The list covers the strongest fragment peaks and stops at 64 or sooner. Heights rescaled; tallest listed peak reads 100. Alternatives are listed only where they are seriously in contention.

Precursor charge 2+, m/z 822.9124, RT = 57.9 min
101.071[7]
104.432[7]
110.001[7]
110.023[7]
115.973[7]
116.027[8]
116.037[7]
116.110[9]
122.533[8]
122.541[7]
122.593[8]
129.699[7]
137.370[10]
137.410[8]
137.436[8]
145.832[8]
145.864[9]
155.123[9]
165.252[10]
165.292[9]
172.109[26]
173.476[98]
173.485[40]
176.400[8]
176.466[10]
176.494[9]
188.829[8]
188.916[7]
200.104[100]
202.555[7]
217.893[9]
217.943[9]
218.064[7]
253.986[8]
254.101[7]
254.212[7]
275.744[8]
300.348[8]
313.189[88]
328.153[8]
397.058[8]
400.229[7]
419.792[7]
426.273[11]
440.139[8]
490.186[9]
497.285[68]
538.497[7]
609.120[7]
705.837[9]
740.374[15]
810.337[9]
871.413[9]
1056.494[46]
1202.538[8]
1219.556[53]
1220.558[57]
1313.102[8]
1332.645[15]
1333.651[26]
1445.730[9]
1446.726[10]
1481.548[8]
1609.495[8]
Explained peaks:
400.23,y4
497.29,y5 +P
740.37,y7 +NE
871.41,y8 +M
1056.49,y10 +GQ
1219.56,y11 +Y
1332.65,y12 +I
1445.73,y13 +L
200.10,b2 +[+57.0215]-AA
313.19,b3 +L
426.27,b4 +I
1202.54,y11-NH3
101.07,a1
172.11,a2
1220.56,y11 isotope
1446.73,y13 isotope
Candidates, best first: {"[+57.0215]-AALIYGQMNEPPGAR": 0.70, "another sequence or form": 0.30}
Measured neutral mass: 1643.810 Da

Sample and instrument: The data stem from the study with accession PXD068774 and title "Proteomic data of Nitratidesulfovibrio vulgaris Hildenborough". The sample was taken from Nitratidesulfovibrio vulgaris str. Hildenborough. Experimental condition: strain: Hildenborough DSM 644; material: whole cell pellet; treatment: no sulfamethoxazole; dose: 0 µM; medium: hydrogen, acetate, sulfate; time: day 31, late stationary phase; extract: tryptic digest of crude extract. The sample was digested using trypsin. Measured on Orbitrap Fusion (HCD).